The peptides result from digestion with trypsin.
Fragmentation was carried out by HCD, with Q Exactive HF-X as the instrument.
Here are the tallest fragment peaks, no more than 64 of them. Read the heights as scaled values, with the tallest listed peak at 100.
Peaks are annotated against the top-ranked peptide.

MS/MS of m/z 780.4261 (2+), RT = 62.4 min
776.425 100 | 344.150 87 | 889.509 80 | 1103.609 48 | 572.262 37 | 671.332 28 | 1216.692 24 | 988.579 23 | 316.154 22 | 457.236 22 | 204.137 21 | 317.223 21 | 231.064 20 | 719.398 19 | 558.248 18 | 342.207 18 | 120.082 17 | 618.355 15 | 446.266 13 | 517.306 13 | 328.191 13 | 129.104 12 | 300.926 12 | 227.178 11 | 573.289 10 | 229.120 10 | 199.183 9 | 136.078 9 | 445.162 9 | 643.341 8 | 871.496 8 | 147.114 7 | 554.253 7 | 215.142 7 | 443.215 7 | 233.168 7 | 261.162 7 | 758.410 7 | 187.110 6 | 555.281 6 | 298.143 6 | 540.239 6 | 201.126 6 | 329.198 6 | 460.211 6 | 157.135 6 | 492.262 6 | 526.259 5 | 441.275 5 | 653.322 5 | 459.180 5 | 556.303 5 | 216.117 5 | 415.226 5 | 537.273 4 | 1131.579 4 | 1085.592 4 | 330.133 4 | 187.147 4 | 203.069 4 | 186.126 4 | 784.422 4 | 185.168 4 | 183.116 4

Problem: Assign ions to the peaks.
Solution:
y8	776.425
b3	344.150
y9	889.509
y11	1103.609
b5	572.262
b6	671.332
y12	1216.692
y10	988.579
a3	316.154
b4	457.236
y2	204.137
y3	317.223
b2	231.064
y7	719.398
int. DIL	342.207
y6	618.355
y4	446.266
y5	517.306
int. LDV	328.191
y1-H2O	129.104
int. IL	227.178
int. DI	229.120
int. IL-CO	199.183
a6	643.341
y9-H2O	871.496
y1	147.114
b5-H2O	554.253
y8-H2O	758.410
y2-NH3	187.110
int. DI-CO	201.126
int. ILDV	441.275
b6-H2O	653.322
int. TAEL	415.226
y11-H2O	1085.592
a2	203.069
y2-H2O	186.126
b7	784.422

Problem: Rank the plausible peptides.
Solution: DDILDVIGTTAELGK (confidence 0.99)